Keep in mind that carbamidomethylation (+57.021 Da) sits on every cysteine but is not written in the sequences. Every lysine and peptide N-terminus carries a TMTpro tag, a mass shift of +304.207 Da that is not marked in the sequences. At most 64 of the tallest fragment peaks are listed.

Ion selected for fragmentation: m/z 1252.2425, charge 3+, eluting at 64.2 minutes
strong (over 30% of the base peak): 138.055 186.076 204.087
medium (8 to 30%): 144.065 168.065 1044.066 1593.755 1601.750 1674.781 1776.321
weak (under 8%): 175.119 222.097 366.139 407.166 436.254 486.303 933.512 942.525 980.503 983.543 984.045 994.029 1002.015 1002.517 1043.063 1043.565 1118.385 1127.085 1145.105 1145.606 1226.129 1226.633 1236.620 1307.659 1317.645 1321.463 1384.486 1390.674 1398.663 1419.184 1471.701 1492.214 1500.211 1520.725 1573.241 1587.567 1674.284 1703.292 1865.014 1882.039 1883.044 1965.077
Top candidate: MIENGSLSFLPTLR plus an N-glycan near 1873 Da; its composition is open (confidence 0.90)
Assignments: 138.055 -> HexNAc fragment, 144.065 -> HexNAc fragment, 168.065 -> HexNAc-2H2O, 175.119 -> y1, 186.076 -> HexNAc-H2O, 204.087 -> HexNAc, 366.139 -> HexHexNAc, 436.254 -> b1, 486.303 -> y4, 1043.063 -> Y1²⁺, 1043.565 -> Y1²⁺ isotope, 1044.066 -> Y1²⁺ 2nd isotope, 1882.039 -> Y0, 1883.044 -> Y0 isotope

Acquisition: Source organism: Homo sapiens. The digesting enzyme was trypsin. Peptides were fragmented with HCD and the spectra were recorded on Orbitrap Ascend.